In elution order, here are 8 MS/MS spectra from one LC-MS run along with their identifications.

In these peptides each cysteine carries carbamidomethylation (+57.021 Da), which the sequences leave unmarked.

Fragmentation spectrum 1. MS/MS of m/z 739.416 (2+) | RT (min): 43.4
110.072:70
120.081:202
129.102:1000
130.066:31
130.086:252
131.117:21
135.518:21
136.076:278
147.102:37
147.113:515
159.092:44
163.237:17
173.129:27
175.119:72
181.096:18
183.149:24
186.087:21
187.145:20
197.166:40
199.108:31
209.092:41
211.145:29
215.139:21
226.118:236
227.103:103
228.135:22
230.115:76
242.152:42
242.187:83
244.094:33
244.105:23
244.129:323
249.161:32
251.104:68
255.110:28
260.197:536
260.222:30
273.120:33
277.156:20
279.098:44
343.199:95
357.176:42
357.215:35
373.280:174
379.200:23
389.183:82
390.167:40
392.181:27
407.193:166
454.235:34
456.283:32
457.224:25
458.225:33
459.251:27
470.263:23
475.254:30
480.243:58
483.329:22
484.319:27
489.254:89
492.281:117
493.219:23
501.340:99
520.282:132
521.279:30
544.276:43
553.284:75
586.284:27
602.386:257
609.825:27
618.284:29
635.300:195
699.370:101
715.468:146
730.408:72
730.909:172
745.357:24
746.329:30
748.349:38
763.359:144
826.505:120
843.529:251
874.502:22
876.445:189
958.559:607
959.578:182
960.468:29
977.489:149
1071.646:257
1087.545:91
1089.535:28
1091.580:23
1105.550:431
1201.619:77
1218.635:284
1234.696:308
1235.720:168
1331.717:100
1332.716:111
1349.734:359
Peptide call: KDYLDQLTQILK
Chance of being right: 99%
Runners-up: n/a
Mods: none | Order not fixed by the main ion series: none
What each peak is: 147.113 y1 | 260.197 y2 | 373.280 y3 | 501.340 y4 | 602.386 y5 | 715.468 y6 | 843.529 y7 | 958.559 y8 | 1071.646 y9 | 1234.696 y10 | 1349.734 y11 | 244.129 b2 | 407.193 b3 | 520.282 b4 | 635.300 b5 | 763.359 b6 | 876.445 b7 | 977.489 b8 | 489.254 b8^2+ | 1105.550 b9 | 553.284 b9^2+ | 1218.635 b10 | 609.825 b10^2+ | 1331.717 b11 | 129.102 y1-18 | 130.086 y1-17 | 242.187 y2-18 | 483.329 y4-18 | 484.319 y4-17 | 826.505 y7-17 | 1332.716 y11-17 | 226.118 b2-18 | 227.103 b2-17 | 389.183 b3-18 | 390.167 b3-17 | 618.284 b5-17 | 745.357 b6-18 | 746.329 b6-17 | 960.468 b8-17 | 480.243 b8-18^2+ | 1087.545 b9-18 | 544.276 b9-18^2+ | 1201.619 b10-17 | 379.200 a3 | 492.281 a4 | 730.408 precursor-18^2+ | 730.909 precursor-17^2+ | 187.145 internal-LT-28 | 215.139 internal-LT | 230.115 internal-TQ | 242.152 internal-QL | 244.094 internal-DQ | 249.161 internal-YL-28 | 251.104 internal-DY-28 | 277.156 internal-YL | 279.098 internal-DY | 343.199 internal-QLT | 357.176 internal-LDQ | 392.181 internal-DYL | 456.283 internal-LTQI | 458.225 internal-DQLT | 470.263 internal-LDQL | 136.076 immonium Y

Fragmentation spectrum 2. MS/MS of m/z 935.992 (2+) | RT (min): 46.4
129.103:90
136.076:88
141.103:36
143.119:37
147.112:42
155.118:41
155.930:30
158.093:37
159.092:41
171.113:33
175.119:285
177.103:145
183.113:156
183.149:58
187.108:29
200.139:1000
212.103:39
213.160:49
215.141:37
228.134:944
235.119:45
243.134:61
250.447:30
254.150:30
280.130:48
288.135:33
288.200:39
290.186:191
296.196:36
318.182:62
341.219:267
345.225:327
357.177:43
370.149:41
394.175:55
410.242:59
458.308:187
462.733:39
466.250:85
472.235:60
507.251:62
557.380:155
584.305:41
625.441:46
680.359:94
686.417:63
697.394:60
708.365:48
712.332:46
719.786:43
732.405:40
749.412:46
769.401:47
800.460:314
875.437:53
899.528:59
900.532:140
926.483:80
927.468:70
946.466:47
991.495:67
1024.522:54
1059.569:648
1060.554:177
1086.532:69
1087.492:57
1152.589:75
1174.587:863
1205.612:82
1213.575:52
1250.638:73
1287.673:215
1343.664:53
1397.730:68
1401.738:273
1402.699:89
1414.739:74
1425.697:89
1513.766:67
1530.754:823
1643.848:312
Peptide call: [Acetyl]-NIISNLDCVNEVIGIR
Chance of being right: 99%
Runners-up: n/a
Mods: acetylation on the N-terminus | Order not fixed by the main ion series: N1-S4
What each peak is: 175.119 y1 | 288.200 y2 | 345.225 y3 | 458.308 y4 | 557.380 y5 | 686.417 y6 | 800.460 y7 | 899.528 y8 | 1059.569 y9 | 1174.587 y10 | 1287.673 y11 | 1401.738 y12 | 584.305 b5 | 697.394 b6 | 158.093 y1-17 | 680.359 b6-17 | 927.468 precursor-17^2+

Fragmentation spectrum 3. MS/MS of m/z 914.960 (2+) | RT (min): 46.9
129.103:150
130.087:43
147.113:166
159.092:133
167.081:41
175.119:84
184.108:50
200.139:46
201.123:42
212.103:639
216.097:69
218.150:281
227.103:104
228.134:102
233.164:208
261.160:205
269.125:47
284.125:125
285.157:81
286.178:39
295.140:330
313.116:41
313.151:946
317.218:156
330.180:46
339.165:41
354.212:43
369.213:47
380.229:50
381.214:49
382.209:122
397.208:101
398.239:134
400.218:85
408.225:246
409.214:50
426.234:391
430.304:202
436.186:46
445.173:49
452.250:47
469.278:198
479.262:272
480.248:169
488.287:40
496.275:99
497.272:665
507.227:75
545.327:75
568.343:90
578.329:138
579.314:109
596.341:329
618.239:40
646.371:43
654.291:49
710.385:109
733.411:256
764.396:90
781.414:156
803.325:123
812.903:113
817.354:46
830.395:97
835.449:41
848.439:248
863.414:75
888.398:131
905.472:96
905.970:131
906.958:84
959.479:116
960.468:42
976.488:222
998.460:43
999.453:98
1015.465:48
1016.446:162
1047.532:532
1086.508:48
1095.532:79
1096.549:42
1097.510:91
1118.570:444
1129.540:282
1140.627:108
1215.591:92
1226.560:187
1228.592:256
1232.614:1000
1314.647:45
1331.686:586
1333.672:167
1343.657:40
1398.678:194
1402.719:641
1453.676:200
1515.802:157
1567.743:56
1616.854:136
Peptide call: PNTLAVNAAQDSTDLVAK picked at isotope +1
Chance of being right: 90%
Runners-up: n/a
Mods: none | Order not fixed by the main ion series: P1-N2
What each peak is: 147.113 y1 | 218.150 y2 | 317.218 y3 | 430.304 y4 | 545.327 y5 | 646.371 y6 | 733.411 y7 | 848.439 y8 | 976.488 y9 | 1047.532 y10 | 1118.570 y11 | 1232.614 y12 | 1331.686 y13 | 1402.719 y14 | 1515.802 y15 | 1616.854 y16 | 212.103 b2 | 313.151 b3 | 426.234 b4 | 497.272 b5 | 596.341 b6 | 710.385 b7 | 781.414 b8 | 129.103 y1-18 | 130.087 y1-17 | 200.139 y2-18 | 201.123 y2-17 | 1215.591 y12-17 | 1314.647 y13-17 | 295.140 b3-18 | 408.225 b4-18 | 479.262 b5-18 | 480.248 b5-17 | 578.329 b6-18 | 579.314 b6-17 | 764.396 b8-17 | 184.108 a2 | 285.157 a3 | 398.239 a4 | 469.278 a5 | 568.343 a6 | 905.472 precursor-18^2+ | 905.970 precursor-17^2+ | 216.097 internal-NT | 286.178 internal-TLA | 400.218 internal-NTLA

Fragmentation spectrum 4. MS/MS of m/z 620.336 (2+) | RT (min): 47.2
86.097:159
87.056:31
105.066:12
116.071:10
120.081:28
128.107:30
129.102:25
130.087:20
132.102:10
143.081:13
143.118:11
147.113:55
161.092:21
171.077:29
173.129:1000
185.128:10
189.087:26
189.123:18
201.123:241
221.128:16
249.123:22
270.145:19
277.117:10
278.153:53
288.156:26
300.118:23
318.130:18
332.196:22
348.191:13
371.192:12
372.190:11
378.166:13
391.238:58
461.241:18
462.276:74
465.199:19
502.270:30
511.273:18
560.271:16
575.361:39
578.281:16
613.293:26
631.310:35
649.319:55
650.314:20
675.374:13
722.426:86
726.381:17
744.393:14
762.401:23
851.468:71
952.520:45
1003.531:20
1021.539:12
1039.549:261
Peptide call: SISTEFLALMK
Chance of being right: 99%
Runners-up: n/a
Mods: none | Order not fixed by the main ion series: S1-I2
What each peak is: 147.113 y1 | 278.153 y2 | 391.238 y3 | 462.276 y4 | 575.361 y5 | 722.426 y6 | 851.468 y7 | 952.520 y8 | 1039.549 y9 | 201.123 b2 | 288.156 b3 | 129.102 y1-18 | 130.087 y1-17 | 1021.539 y9-18 | 511.273 y9-18^2+ | 270.145 b3-18 | 371.192 b4-18 | 173.129 a2 | 161.092 internal-ST-28 | 171.077 internal-ST-18 | 185.128 internal-LA | 189.087 internal-ST | 249.123 internal-EF-28 | 277.117 internal-EF | 300.118 internal-STE-18 | 318.130 internal-STE | 332.196 internal-FLA | 378.166 internal-TEF | 461.241 internal-EFLA | 465.199 internal-STEF | 86.097 immonium L/I | 120.081 immonium F

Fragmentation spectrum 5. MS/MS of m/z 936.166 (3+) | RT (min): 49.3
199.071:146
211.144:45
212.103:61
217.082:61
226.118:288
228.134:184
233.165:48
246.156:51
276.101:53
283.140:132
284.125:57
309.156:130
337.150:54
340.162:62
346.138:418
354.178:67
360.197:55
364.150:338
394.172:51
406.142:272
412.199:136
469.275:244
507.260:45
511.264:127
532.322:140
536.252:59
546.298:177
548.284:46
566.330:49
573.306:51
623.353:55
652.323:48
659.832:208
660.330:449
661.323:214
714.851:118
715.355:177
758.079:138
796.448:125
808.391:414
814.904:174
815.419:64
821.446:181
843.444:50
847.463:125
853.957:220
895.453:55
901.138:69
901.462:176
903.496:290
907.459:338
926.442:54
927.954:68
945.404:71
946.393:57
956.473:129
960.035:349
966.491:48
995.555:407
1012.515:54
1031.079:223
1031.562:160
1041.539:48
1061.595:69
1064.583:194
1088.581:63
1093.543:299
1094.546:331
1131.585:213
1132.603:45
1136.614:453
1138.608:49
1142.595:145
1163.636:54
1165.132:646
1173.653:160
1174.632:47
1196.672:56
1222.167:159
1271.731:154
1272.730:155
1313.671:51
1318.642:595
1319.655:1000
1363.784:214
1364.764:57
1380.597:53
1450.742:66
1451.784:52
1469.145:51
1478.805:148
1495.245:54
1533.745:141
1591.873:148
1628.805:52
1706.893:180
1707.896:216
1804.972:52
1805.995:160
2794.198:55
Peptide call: ESFLGPNAALVDLDSLVSRPGPTPPGAK picked at isotope +1
Chance of being right: 90%
Runners-up: n/a
Mods: none | Order not fixed by the main ion series: E1-S2, P6-N7, S15-L16, S18-R19, G21-T23, P24-K28
What each peak is: 469.275 y5 | 821.446 y9 | 1064.583 y11 | 1163.636 y12 | 1363.784 y14 | 1478.805 y15 | 1591.873 y16 | 796.448 y16^2+ | 1706.893 y17 | 853.957 y17^2+ | 1805.995 y18 | 903.496 y18^2+ | 960.035 y19^2+ | 995.555 y20^2+ | 1031.079 y21^2+ | 1136.614 y23^2+ | 1165.132 y24^2+ | 217.082 b2 | 364.150 b3 | 1041.539 b20^2+ | 199.071 b2-18 | 346.138 b3-18 | 226.118 internal-PGA | 283.140 internal-PNA | 340.162 internal-GPNA | 354.178 internal-PNAA | 566.330 internal-PNAALV | 1707.896 y17 13C

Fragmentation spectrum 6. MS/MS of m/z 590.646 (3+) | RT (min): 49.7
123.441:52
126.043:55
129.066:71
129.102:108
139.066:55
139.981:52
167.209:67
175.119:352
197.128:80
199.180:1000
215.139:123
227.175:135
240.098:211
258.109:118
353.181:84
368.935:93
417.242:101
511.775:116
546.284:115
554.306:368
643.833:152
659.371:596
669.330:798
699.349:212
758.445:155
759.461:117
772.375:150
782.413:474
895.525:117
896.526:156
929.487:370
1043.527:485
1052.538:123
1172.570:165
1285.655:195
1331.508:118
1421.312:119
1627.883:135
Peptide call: LIEQLENFLDEIHR picked at isotope +1
Chance of being right: 90%
Runners-up: n/a
Mods: none | Order not fixed by the main ion series: E3-Q4, E11-H13
What each peak is: 175.119 y1 | 554.306 y4 | 669.330 y5 | 782.413 y6 | 929.487 y7 | 1043.527 y8 | 1172.570 y9 | 1285.655 y10 | 227.175 b2 | 199.180 a2 | 240.098 internal-EQ-18 | 258.109 internal-EQ

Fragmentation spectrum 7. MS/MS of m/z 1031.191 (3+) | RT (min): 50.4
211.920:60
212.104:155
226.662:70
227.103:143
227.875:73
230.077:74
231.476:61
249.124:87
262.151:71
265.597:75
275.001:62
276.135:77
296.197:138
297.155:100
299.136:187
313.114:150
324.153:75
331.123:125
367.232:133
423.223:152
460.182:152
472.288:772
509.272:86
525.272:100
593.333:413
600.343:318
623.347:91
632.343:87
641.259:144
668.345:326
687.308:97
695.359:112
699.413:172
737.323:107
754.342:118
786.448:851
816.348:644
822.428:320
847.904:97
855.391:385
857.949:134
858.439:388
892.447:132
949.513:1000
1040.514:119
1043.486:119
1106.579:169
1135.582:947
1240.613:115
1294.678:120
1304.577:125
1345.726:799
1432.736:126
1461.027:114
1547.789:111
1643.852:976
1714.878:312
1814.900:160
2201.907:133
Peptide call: NDTFYLTPEPVVAPNSPIWYSVQPISR picked at isotope +1
Chance of being right: 90%
Runners-up: n/a
Mods: none | Order not fixed by the main ion series: N1-D2, F4-Y5, P8-V12, P14-N15, P17-I18, P24-I25, S26-R27
What each peak is: 262.151 y2 | 472.288 y4 | 600.343 y5 | 699.413 y6 | 786.448 y7 | 949.513 y8 | 1135.582 y9 | 1345.726 y11 | 1432.736 y12 | 1643.852 y14 | 822.428 y14^2+ | 1714.878 y15 | 857.949 y15^2+ | 230.077 b2 | 331.123 b3 | 641.259 b5 | 754.342 b6 | 855.391 b7 | 313.114 b3-18 | 460.182 b4-18 | 737.323 b6-17 | 212.104 internal-PN | 227.103 internal-PE | 249.124 internal-TF | 296.197 internal-PVV | 299.136 internal-PNS | 324.153 internal-PEP | 367.232 internal-PVVA | 423.223 internal-PEPV | 509.272 internal-PNSPI | 525.272 internal-TFYL | 593.333 internal-PEPVVA

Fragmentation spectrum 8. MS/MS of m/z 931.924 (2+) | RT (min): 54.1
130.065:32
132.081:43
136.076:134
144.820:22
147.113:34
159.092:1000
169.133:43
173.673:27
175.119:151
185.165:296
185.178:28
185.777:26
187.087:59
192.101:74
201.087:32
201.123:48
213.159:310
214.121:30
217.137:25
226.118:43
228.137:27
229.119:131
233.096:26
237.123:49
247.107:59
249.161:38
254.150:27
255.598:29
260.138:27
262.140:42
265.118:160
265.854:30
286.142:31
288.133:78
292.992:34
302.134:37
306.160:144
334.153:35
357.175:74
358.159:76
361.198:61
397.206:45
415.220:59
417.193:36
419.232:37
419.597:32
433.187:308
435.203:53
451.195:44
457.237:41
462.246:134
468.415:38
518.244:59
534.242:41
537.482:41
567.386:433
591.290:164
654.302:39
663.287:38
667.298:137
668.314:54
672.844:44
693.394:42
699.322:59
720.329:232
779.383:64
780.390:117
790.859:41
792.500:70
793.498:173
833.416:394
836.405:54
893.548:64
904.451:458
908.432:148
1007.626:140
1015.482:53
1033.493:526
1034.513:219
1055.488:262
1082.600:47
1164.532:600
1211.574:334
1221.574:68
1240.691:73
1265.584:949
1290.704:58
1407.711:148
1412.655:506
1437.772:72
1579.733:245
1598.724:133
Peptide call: YTWFTMEALEETWR
Chance of being right: 99%
Runners-up: n/a
Mods: none | Order not fixed by the main ion series: Y1-T2
What each peak is: 175.119 y1 | 361.198 y2 | 462.246 y3 | 591.290 y4 | 720.329 y5 | 833.416 y6 | 904.451 y7 | 1033.493 y8 | 1164.532 y9 | 1265.584 y10 | 1412.655 y11 | 1598.724 y12 | 265.118 b2 | 451.195 b3 | 1015.482 y8-18 | 790.859 y12-18^2+ | 247.107 b2-18 | 433.187 b3-18 | 237.123 a2 | 201.087 internal-EA | 233.096 internal-TM | 260.138 internal-TW-28 | 288.133 internal-TW | 306.160 internal-WF-28 | 334.153 internal-WF | 417.193 internal-TWF-18 | 435.203 internal-TWF | 136.076 immonium Y | 159.092 immonium W

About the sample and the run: The sample was prepared from Homo sapiens. Cells lysed in 8 M urea, 50 mM NH4HCO3 and 5 mM IAA; sequential Lys-C/trypsin in-solution digestion; C18 Sep-Pak cleanup; 24 fractions; LC-MS/MS on Q Exactive; Mascot search against Swiss-Prot. Sample details: run type: fraction series; strain: Hep3B; material: cells; health: hepatocellular carcinoma; method: Q Exactive, data-dependent LC-MS/MS; fraction: fraction 14. MS2 fragmentation method: HCD.